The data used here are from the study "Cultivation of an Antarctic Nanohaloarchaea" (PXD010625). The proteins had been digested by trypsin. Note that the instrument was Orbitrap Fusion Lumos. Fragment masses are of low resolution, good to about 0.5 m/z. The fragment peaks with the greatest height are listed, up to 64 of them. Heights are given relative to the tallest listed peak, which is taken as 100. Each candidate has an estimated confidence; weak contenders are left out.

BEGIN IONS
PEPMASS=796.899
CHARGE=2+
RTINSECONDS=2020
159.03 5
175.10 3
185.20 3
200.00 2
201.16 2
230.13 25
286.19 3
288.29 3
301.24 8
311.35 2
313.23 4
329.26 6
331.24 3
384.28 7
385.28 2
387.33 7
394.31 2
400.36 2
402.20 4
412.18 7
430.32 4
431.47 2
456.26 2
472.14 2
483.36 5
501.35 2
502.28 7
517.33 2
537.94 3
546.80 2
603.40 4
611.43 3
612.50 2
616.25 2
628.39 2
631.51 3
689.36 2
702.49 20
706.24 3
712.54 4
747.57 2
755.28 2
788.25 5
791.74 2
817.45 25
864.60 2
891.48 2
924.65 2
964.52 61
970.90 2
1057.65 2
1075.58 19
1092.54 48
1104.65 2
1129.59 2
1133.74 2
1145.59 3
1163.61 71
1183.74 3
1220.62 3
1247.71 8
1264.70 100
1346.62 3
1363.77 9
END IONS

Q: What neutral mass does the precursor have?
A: Mass (neutral) 1591.783 Da, computed as (m/z − 1.00728) × 2.

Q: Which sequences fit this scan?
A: TGAVTAQFDAEDVLR - 0.99

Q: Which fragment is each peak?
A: 159.03 b2, 175.10 y1, 230.13 b3, 288.29 y2, 301.24 a4, 311.35 b4-H2O, 329.26 b4, 387.33 y3, 402.20 a5, 412.18 b5-H2O, 430.32 b5, 483.36 b6-H2O, 501.35 b6, 502.28 y4, 546.80 y9^2, 611.43 b7-H2O, 612.50 b7-H2O isotope, 631.51 y5, 702.49 y6, 817.45 y7, 891.48 b9, 964.52 y8, 1075.58 y9-NH3, 1092.54 y9, 1145.59 y10-H2O, 1163.61 y10, 1247.71 y11-NH3, 1264.70 y11, 1346.62 y12-NH3, 1363.77 y12

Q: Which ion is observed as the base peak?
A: Identity of m/z 1264.70: y11 - the last 11 residues (TAQFDAEDVLR), charge 1+.

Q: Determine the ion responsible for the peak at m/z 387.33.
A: The m/z 387.33 peak is y3, meaning the last 3 residues (VLR), charge 1+.